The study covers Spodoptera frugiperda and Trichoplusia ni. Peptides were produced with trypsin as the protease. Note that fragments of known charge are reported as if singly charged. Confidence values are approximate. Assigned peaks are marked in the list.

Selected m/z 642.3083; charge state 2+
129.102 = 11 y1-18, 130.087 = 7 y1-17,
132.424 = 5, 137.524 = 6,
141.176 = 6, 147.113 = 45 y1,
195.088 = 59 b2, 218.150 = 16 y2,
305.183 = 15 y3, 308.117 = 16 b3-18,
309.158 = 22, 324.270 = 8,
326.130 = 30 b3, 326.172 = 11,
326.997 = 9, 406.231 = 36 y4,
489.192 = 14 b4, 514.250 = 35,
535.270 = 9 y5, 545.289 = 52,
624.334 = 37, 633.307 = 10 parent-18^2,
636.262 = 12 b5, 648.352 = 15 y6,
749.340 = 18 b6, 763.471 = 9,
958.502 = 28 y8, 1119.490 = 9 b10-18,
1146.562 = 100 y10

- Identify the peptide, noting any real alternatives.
  1) HGMYFLETSAK (99%)

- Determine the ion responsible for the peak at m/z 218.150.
  m/z 218.150 is labelled y2, which refers to the last 2 residues (AK), charge 1+.

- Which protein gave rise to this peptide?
  Coronin (SFRICE_010396, A0A2H1UZY6, Spodoptera frugiperda), residues 141 to 151 (not unique: other genes encoding it, 2).